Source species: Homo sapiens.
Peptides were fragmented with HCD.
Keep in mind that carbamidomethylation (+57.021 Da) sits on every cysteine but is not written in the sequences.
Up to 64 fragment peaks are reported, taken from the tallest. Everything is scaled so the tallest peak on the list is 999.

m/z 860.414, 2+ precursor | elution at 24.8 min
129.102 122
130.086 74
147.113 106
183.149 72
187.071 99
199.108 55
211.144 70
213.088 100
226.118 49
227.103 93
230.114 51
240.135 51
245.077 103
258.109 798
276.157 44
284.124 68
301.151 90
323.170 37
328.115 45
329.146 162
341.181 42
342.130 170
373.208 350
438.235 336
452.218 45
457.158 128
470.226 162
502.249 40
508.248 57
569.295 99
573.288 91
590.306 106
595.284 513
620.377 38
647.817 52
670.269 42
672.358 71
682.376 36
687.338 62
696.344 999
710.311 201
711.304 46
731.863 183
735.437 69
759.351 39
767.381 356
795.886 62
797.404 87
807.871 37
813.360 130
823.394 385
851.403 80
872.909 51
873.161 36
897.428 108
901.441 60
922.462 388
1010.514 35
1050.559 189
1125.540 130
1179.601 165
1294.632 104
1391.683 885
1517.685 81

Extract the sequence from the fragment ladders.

The precursor at m/z 860.414, charge 2+, has a neutral mass of 1718.813 Da.

y series | from C-terminus | start H2O + H+ (19.018):
y? 508.248: +489.230 = an unassigned stretch
y? 595.284: +87.036 = S
y? 710.311: +115.027 = D
y? 823.394: +113.083 = L/I
y? 922.462: +99.068 = V
y? 1050.559: +128.097 = K
y? 1179.601: +129.042 = E
y? 1294.632: +115.031 = D
y? 1391.683: +97.051 = P
How far from the last y ion to MH+? 328.14 = an unassigned stretch

b series from the N-terminal end, starting value H+ (1.007):
b? 187.071: +186.064 = possibly W, or A + D, or E + G (order not shown)
b? 258.109: +71.038 = A
b? 329.146: +71.037 = A
b? 670.269: +341.123 = an unassigned stretch
b? 897.428: +227.159 = possibly K + V (order not shown)
b? 1010.514: +113.086 = L/I
b? 1125.540: +115.026 = D

From these steps alone: (186.064 Da)AAPDEKVLDS(489.230 Da). L = Leu or Ile.

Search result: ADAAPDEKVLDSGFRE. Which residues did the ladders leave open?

AD accounts for the 186.064 gap (calc. 186.064).
GFRE accounts for the 489.230 gap (calc. 489.234).
Whole peptide: calculated 1718.811 Da, measured 1718.813.

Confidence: 0.99
What each peak is:
* 508.248 = y4
* 595.284 = y5
* 710.311 = y6
* 823.394 = y7
* 922.462 = y8
* 1050.559 = y9
* 1179.601 = y10
* 590.306 = y10(2+)
* 1294.632 = y11
* 647.817 = y11(2+)
* 1391.683 = y12
* 696.344 = y12(2+)
* 731.863 = y13(2+)
* 767.381 = y14(2+)
* 187.071 = b2
* 258.109 = b3
* 329.146 = b4
* 670.269 = b7
* 897.428 = b9
* 1010.514 = b10
* 1125.540 = b11
* 687.338 = y12-H2O(2+)
* 230.114 = a3
* 301.151 = a4
* 851.403 = p-H2O(2+)
* 213.088 = internal-PD
* 240.135 = internal-AAP
* 245.077 = internal-DE
* 284.124 = internal-APD
* 342.130 = internal-PDE
* 470.226 = internal-PDEK
* 569.295 = internal-PDEKV
* 682.376 = internal-PDEKVL